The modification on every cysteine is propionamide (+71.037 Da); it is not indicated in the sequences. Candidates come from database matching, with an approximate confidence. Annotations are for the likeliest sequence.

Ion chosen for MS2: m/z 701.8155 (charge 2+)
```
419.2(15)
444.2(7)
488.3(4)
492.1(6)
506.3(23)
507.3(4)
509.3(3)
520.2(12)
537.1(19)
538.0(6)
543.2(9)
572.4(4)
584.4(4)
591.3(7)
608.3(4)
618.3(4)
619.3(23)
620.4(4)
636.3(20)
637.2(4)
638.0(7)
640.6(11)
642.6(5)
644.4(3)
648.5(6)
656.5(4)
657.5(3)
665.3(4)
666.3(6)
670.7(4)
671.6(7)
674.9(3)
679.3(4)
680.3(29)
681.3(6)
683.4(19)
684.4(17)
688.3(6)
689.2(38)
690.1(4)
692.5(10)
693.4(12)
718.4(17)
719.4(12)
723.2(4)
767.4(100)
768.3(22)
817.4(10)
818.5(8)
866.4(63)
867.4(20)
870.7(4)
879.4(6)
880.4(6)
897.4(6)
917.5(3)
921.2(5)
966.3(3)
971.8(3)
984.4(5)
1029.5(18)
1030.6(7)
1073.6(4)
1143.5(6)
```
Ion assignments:
- 419.2: y3 +PFR
- 506.3: y4 +S
- 680.3: y5 +C
- 767.4: y6 +S
- 866.4: y7 +V
- 1029.5: y8 +Y
- 1143.5: y9 +N
- 666.3: y11 2+ +GM
- 537.1: b5
- 636.3: b6 +V
- 723.2: b7 +S
- 897.4: b8 +C
- 984.4: b9 +S
- 488.3: y4-H2O
- 520.2: b5-NH3
- 618.3: b6-H2O
- 619.3: b6-NH3
- 879.4: b8-H2O
- 880.4: b8-NH3
- 966.3: b9-H2O
- 509.3: a5
- 608.3: a6
- 507.3: y4 isotope
- 538.0: b5 isotope
- 620.4: b6-NH3 isotope
- 637.2: b6 isotope
- 681.3: y5 isotope
- 768.3: y6 isotope
- 867.4: y7 isotope
- 1030.6: y8 isotope
Best candidate: AGMNYVSCSPFR
Reliability: secure, 99%
Other candidates: nothing close
Monoisotopic mass: 1401.6169 Da; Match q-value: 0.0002; Precursor neutral mass: 1401.616 Da

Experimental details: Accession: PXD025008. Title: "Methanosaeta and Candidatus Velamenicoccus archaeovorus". Sample conditions: run type: fraction series; organism: Methanosaeta and Candidatus Velamenicoccus archaeovorus (enrichment culture); material: cells; medium: methanogenic medium with limonene as carbon source; extract: 10 000 S pellet (10kS cells); fraction: gel slice 02. The protease here was trypsin. Peptides were fragmented with CID and the spectra were recorded on LTQ Orbitrap Velos. Low-resolution MS/MS; allow 0.5 m/z on fragment masses.